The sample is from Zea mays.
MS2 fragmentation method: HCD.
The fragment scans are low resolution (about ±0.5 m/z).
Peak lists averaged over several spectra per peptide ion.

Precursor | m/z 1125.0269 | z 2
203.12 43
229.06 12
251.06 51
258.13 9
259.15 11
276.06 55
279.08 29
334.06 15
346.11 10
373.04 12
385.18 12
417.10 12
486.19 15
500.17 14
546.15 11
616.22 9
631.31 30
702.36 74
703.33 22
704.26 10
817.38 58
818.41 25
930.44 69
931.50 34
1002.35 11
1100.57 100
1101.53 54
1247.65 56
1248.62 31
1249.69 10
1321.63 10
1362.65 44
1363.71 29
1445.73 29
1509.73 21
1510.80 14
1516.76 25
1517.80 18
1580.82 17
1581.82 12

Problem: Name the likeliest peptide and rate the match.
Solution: FMSSSEAM[+15.9949]DFGLLDALLETR 0.99

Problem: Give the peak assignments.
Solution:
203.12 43 ?
229.06 12 ?
251.06 51 a2
258.13 9 y2-H2O
259.15 11 y2-NH3
276.06 55 y2
279.08 29 b2
334.06 15 ?
346.11 10 ?
373.04 12 ?
385.18 12 ?
417.10 12 ?
486.19 15 ?
500.17 14 y4-H2O
546.15 11 ?
616.22 9 ?
631.31 30 y5
702.36 74 y6
703.33 22 y6 M+1
704.26 10 ?
817.38 58 y7
818.41 25 y7 M+1
930.44 69 y8
931.50 34 y8 M+1
1002.35 11 b9
1100.57 100 y10
1101.53 54 y10 M+1
1247.65 56 y11
1248.62 31 y11 M+1
1249.69 10 ?
1321.63 10 ?
1362.65 44 y12
1363.71 29 y12 M+1
1445.73 29 ?
1509.73 21 y13
1510.80 14 y13 M+1
1516.76 25 ?
1517.80 18 ?
1580.82 17 y14
1581.82 12 y14 M+1